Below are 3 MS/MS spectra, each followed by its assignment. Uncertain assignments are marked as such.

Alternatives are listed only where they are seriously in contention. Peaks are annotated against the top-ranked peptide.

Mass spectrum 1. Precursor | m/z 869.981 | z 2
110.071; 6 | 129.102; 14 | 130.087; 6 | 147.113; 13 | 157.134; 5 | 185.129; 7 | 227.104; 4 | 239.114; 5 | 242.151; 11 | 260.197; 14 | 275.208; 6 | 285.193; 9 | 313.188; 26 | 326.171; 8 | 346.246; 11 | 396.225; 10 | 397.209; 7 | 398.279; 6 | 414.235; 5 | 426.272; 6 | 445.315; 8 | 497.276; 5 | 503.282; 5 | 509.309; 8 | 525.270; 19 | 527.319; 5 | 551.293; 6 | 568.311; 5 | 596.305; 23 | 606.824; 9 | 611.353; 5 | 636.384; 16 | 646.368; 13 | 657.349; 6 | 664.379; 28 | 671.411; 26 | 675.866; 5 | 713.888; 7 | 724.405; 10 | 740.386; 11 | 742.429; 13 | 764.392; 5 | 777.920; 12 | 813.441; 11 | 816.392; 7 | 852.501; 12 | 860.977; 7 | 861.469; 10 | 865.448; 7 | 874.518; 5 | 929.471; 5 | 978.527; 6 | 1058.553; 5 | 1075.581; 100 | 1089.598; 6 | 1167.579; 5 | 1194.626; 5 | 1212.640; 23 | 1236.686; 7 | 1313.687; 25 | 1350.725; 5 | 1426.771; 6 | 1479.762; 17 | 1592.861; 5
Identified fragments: [(110.071, "H immonium"), (129.102, "y1-H2O"), (130.087, "y1-NH3"), (147.113, "y1"), (157.134, "a2"), (185.129, "b2"), (239.114, "TH internal"), (242.151, "b3"), (260.197, "y2"), (285.193, "a4"), (313.188, "b4"), (398.279, "a5"), (426.272, "b5"), (503.282, "y4"), (509.309, "b6-H2O"), (527.319, "b6"), (606.824, "y10++"), (636.384, "a7"), (646.368, "b7-H2O"), (657.349, "y11++"), (664.379, "b7"), (675.866, "b13++"), (713.888, "y12++"), (740.386, "b14++"), (764.392, "y6"), (777.920, "y14++"), (813.441, "y15++"), (860.977, "p-H2O++"), (861.469, "p-NH3++"), (865.448, "y7"), (874.518, "b9"), (978.527, "y8"), (1058.553, "y9-NH3"), (1075.581, "y9"), (1089.598, "b11"), (1194.626, "y10-H2O"), (1212.640, "y10"), (1236.686, "b12"), (1313.687, "y11"), (1350.725, "b13"), (1426.771, "y12"), (1479.762, "b14"), (1592.861, "b15")]
Candidate: IAGAITHPLTNFNEIK [0.99]
PTMs: none
Molecular formula: C79H127N21O23
Neutral mass: 1737.947 Da

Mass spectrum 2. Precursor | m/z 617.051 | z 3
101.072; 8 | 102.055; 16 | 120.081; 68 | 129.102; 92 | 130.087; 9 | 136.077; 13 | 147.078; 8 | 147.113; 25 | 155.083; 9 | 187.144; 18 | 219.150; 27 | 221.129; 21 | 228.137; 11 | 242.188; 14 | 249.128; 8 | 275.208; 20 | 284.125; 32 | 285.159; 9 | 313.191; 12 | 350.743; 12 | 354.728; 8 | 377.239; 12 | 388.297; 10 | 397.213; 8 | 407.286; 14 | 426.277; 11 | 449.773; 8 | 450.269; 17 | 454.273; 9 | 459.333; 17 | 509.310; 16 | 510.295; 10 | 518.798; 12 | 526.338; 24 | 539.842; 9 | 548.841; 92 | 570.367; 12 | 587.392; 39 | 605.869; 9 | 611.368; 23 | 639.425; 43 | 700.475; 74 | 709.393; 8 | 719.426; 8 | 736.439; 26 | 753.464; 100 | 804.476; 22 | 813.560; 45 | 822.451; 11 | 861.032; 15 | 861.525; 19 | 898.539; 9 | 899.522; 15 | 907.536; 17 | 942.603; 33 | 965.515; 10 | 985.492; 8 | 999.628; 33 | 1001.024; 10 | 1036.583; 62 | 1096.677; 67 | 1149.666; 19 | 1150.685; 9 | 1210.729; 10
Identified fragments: [(101.072, "Q immonium"), (102.055, "E immonium"), (129.102, "y1-H2O"), (130.087, "y1-NH3"), (147.113, "y1"), (155.083, "PG internal"), (228.137, "LN internal"), (242.188, "b2"), (275.208, "y2"), (284.125, "PGE internal"), (285.159, "GLN internal"), (313.191, "IQA internal"), (350.743, "y6++"), (377.239, "b7++"), (388.297, "y3"), (397.213, "PGEI internal"), (407.286, "y7++"), (426.277, "IIQA internal"), (454.273, "b9++"), (459.333, "y4"), (509.310, "b5-NH3"), (510.295, "PGEII internal"), (518.798, "b10++"), (526.338, "b5"), (539.842, "y10-H2O++"), (548.841, "y10++"), (570.367, "y5-NH3"), (587.392, "y5"), (605.869, "y11++"), (611.368, "p-NH3+++"), (639.425, "b6"), (700.475, "y6"), (719.426, "y13++"), (736.439, "b7-NH3"), (753.464, "b7"), (804.476, "y15++"), (813.560, "y7"), (861.032, "y16++"), (907.536, "b9"), (942.603, "y8"), (999.628, "y9"), (1036.583, "b10"), (1096.677, "y10"), (1149.666, "b11"), (1210.729, "y11")]
Candidate: KLGLNLNPGEIIQALKK [0.50]; else KLGLNLNPGEIIQAIKK [0.50]
Mass alone cannot separate the I and L versions.
Neutral mass: 1848.131 Da

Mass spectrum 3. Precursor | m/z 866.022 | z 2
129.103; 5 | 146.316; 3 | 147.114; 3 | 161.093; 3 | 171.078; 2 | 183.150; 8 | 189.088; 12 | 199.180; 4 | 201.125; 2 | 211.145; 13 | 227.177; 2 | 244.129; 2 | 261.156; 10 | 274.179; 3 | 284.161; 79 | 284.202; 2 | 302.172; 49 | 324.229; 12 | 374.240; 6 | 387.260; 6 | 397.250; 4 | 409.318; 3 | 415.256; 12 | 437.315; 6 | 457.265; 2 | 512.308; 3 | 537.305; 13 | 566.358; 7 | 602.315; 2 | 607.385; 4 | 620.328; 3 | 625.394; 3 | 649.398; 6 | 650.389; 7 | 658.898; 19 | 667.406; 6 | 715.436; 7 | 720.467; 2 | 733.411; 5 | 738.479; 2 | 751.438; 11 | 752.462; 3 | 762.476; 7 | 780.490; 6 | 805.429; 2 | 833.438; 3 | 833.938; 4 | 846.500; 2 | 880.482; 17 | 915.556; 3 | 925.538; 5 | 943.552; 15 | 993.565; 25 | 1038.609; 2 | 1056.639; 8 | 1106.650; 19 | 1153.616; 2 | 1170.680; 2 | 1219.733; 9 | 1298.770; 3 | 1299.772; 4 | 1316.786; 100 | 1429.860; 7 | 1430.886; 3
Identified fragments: [(129.103, "y1-H2O"), (147.114, "y1"), (161.093, "a2"), (171.078, "b2-H2O"), (183.150, "LP-CO internal"), (189.088, "b2"), (199.180, "IL-CO internal"), (201.125, "SI internal"), (211.145, "LP internal"), (227.177, "IL internal"), (244.129, "y2-NH3"), (261.156, "y2"), (274.179, "a3"), (284.161, "b3-H2O"), (302.172, "b3"), (324.229, "ILP internal"), (374.240, "y3"), (387.260, "a4"), (415.256, "b4"), (437.315, "ILPL internal"), (457.265, "LLET internal"), (512.308, "b5"), (537.305, "y4"), (566.358, "PLLLE internal"), (607.385, "b6-H2O"), (625.394, "b6"), (650.389, "y5"), (658.898, "y11++"), (667.406, "PLLLET internal"), (715.436, "y12++"), (720.467, "b7-H2O"), (738.479, "b7"), (751.438, "y6"), (880.482, "y7"), (993.565, "y8"), (1106.650, "y9"), (1219.733, "y10"), (1298.770, "y11-H2O"), (1299.772, "y11-H2O 13C"), (1316.786, "y11"), (1429.860, "y12")]
Candidate: TSILPLLLETLYINK [0.99]
PTMs: none
Molecular formula: C82H139N17O23
Neutral mass: 1730.029 Da

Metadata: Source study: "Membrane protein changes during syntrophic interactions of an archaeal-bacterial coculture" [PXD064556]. Species in the dataset: Nitratidesulfovibrio vulgaris str. Hildenborough and Methanococcus maripaludis S2. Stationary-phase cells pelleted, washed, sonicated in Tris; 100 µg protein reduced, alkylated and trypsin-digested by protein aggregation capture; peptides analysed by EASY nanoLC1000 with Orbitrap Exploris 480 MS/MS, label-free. The sample: treatment: monoculture; material: whole cells; medium: CCMA medium, anaerobic, 37 °C; time: stationary phase. Proteolysis was carried out with trypsin. Instrument used: Orbitrap Exploris 480. Fragmentation used: HCD.